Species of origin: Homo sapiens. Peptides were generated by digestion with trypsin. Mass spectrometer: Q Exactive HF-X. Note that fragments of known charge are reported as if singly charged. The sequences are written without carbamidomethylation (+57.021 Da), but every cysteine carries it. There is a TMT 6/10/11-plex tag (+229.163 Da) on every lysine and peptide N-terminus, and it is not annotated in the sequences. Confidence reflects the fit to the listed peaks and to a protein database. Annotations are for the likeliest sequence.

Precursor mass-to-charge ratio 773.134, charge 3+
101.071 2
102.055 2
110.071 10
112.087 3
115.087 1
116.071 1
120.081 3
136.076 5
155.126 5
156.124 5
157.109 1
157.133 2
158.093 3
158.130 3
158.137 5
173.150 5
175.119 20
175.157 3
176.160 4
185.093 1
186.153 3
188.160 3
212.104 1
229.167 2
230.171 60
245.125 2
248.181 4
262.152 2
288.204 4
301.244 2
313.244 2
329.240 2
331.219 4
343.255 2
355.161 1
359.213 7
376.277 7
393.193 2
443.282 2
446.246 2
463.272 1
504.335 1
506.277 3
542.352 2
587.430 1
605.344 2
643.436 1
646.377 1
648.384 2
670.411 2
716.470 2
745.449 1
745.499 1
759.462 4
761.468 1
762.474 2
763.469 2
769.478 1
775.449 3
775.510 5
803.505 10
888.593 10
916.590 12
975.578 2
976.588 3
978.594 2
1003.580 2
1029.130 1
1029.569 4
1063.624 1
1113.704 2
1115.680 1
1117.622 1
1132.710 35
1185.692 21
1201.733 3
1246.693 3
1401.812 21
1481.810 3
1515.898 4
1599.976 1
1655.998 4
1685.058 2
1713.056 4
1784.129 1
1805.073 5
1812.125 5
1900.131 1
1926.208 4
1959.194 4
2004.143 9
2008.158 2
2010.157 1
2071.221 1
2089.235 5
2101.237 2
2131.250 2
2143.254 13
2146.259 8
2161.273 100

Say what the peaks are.
175.12 y1+ +R, 262.15 y2+ +S, 393.19 y3+ +M, 506.28 y4+ +L, 605.34 y5+ +V, 775.45 y7+ +GL, 1132.71 y8+ +K, 1401.81 y11+ +PGD, 1959.19 y14+ +SKL, 359.21 b1+ +E, 446.25 b2+ +S, 803.51 b3+ +K, 916.59 b4+ +L, 1185.69 b7+ +PGD, 1599.98 b9+ +KG, 1713.06 b10+ +L, 1812.13 b11+ +V, 157.11 y1-H2O+, 158.09 y1-NH3+, 245.13 y2-NH3+, 1115.68 y8-NH3+, 763.47 b8-NH3++, 1063.62 b14-NH3++, 331.22 a1+, 775.51 a3+, 888.59 a4+, 1685.06 a10+, 1784.13 a11+, 102.06 Imm-E, 112.09 Imm-R-NH3, 230.17 whole tag

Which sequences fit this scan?
ESKLPGDKGLVLMSR, 0.99

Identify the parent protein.
Calnexin (CANX, P27824), residues 111 to 125.

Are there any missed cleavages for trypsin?
Number missed: 2, directly after K3 and K8.

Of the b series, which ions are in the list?
b1, b2, b3, b4, b7, b9, b10 and b11.

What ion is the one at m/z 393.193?
The signal at m/z 393.193 is annotated y3+: the last 3 residues (MSR), charge 1+.